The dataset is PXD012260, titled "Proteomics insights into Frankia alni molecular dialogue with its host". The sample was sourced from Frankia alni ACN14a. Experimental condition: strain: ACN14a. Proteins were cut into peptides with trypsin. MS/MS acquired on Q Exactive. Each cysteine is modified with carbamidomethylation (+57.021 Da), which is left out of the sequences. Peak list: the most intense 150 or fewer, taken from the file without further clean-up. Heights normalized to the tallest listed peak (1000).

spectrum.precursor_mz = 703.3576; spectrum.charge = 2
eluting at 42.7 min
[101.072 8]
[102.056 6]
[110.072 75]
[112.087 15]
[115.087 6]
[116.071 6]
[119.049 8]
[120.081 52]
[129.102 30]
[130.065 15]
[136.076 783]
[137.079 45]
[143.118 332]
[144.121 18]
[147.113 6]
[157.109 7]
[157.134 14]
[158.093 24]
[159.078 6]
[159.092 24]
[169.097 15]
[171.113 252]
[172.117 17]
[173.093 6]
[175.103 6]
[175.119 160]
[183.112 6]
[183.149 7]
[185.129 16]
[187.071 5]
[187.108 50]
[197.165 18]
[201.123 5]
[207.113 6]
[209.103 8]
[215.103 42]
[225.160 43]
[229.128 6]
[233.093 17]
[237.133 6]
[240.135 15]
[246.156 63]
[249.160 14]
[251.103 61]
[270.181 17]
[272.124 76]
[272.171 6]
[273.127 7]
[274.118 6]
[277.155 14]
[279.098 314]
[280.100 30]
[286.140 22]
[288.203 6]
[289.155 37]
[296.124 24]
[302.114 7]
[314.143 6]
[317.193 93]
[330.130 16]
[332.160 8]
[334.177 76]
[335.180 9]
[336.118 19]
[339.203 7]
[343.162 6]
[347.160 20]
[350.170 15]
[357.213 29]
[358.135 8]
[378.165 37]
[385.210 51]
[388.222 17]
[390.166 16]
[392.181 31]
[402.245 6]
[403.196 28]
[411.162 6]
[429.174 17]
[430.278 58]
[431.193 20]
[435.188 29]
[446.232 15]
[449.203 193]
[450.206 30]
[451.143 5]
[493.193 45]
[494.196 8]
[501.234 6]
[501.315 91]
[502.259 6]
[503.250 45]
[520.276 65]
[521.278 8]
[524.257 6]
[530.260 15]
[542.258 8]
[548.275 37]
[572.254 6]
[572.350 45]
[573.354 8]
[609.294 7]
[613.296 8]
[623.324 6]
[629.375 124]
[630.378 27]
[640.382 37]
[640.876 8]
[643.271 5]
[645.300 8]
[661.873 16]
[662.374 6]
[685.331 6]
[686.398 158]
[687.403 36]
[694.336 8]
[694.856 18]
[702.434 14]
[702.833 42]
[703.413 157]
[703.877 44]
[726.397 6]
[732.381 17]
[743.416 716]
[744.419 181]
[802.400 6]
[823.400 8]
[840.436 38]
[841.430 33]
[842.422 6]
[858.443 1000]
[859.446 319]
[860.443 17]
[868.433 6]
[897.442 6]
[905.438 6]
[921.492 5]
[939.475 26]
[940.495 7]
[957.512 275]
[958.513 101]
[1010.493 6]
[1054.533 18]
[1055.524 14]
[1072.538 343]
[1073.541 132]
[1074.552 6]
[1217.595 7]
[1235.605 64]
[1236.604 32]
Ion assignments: y1 (175.12); y2 (246.16); y3 (317.19); y4 (430.28); y5 (501.32); y6 (572.35); y7 (629.38); y8 (686.40); y9 (743.42); y10 (858.44); y11 (957.51); y12 (1072.54); y13 (1235.61); b2 (171.11); b3 (334.18); b4 (449.20); b5 (548.28); y1-H2O (157.11); y1-NH3 (158.09); y2-NH3 (229.13); y9-NH3 (726.40); y10-H2O (840.44); y12-H2O (1054.53); y13-H2O (1217.60); y13-H2O++ (609.29); b4-H2O (431.19); b5-H2O (530.26); a2 (143.12); a5 (520.28); internal AL-CO (157.13); internal AL (185.13); internal DV-CO (187.11); internal DV (215.10); internal LY-CO (249.16); internal YD-CO (251.10); internal VDG (272.12); internal LY (277.16); internal YD (279.10); internal DVD (330.13); internal YDV (378.17); internal LYD (392.18); internal YDVD (493.19); imm. R-NH3 (112.09); imm. Y (136.08); imm. Y iso1 (137.08); a2 iso1 (144.12); b2 iso1 (172.12); internal VDG iso1 (273.13); internal YD iso1 (280.10); b3 iso1 (335.18); b4 iso1 (450.21); internal YDVD iso1 (494.20); a5 iso1 (521.28); y6 iso1 (573.35); y7 iso1 (630.38); y8 iso1 (687.40); y9 iso1 (744.42); y10 iso1 (859.45); y10 iso2 (860.44); y11 iso1 (958.51); y12 iso1 (1073.54); y12 iso2 (1074.55); y13 iso1 (1236.60)
First choice: GLYDVDGGGAALAAR (0.99)
Theoretical neutral mass: 1404.6997 Da | Precursor mass error: +0.6 ppm | Bonds covered: 13 of 14 | Source protein: Glutamate synthase, large subunit (gltB, Q0RFY3) | Organism: Frankia alni | Order not fixed by the main ion series: G1-L2